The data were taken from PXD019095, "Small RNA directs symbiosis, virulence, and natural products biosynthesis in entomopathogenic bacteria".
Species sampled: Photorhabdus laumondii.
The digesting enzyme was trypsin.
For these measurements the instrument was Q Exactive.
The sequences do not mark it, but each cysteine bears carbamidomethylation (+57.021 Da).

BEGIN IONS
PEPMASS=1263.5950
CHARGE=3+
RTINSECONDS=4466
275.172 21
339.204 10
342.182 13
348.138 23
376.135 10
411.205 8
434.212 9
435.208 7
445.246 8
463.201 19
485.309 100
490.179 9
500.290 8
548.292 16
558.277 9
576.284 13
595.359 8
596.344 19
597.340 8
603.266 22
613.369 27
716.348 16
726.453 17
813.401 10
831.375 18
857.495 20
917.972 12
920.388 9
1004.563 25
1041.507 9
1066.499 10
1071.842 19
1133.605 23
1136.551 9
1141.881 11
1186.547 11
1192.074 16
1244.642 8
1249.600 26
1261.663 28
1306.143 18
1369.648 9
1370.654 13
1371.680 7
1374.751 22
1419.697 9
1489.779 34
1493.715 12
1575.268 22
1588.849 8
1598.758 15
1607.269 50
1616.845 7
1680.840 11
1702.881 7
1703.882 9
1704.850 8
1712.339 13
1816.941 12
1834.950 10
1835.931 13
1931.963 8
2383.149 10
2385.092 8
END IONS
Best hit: FSMPLPMM(ox)NIIN(deam)GGEHADNNVDIQEFMIQPIGAK (uncertain, 55%); FSMPLPM(ox)MNIIN(deam)GGEHADNNVDIQEFMIQPIGAK (uncertain, 40%)
Observed mass: 3787.763 Da
Peak identities (first sequence):
485.309	y5
1607.269	y29^2+
1489.779	y13
1261.663	y11
613.369	y6
1249.600	y23^2+
1004.563	y9
1133.605	y10
348.138	b3-18
603.266	int. PMM(ox)NI
1374.751	y12
1575.268	y29-64^2+
275.172	y3
857.495	y8
596.344	y6-17
463.201	b4
1306.143	y24^2+
726.453	y7
716.348	int. PMM(ox)NII
548.292	a5
1192.074	y22^2+
1598.758	y29-17^2+
576.284	b5
1712.339	y31^2+
342.182	int. MPL
1816.941	y16
1141.881	y31^3+
376.135	int. PMM(ox)
339.204	int. IQP
2383.149	y22
558.277	b5-18
1703.882	y15 isotope
490.179	int. PMM(ox)N
1419.697	y26^2+
1931.963	y17
597.340	y6-17 isotope
1588.849	y14
1244.642	y11-17
435.208	a4
1702.881	y15